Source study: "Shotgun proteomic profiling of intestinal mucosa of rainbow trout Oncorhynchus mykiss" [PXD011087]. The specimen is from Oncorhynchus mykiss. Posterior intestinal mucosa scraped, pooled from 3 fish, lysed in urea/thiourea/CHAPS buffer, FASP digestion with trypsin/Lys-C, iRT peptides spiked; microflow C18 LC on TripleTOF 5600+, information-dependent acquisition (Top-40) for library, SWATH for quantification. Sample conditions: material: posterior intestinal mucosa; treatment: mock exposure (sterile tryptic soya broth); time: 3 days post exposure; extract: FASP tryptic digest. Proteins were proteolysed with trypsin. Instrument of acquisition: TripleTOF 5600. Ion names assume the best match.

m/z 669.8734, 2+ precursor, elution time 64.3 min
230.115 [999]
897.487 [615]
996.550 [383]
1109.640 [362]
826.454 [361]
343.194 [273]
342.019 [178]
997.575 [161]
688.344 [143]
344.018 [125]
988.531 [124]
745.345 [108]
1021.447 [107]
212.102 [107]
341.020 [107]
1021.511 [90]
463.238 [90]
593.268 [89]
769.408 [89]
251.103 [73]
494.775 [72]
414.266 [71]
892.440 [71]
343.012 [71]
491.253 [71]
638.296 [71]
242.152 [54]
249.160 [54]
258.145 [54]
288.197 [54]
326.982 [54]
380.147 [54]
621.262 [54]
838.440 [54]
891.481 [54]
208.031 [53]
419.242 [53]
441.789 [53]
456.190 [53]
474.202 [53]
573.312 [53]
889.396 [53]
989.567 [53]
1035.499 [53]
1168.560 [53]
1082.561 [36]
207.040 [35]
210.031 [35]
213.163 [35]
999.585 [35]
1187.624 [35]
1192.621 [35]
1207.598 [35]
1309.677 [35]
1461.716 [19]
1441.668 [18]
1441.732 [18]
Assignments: 826.454 (y7), 897.487 (y8 +A), 996.550 (y9 +V), 1109.640 (y10 +L), 230.115 (b2 +TQ), 343.194 (b3 +L), 1192.621 (b11), 212.102 (b2-18), 242.152 (int(QL))
Proposed peptide: TQLVAGTNFFIK
ID confidence: 90%
Modified residues: none
Molecular formula: C63H99N15O17
Error: -1.6 ppm
Cleavages seen: 5 of 11
Order not shown by the fragments: T1-Q2, G6-I11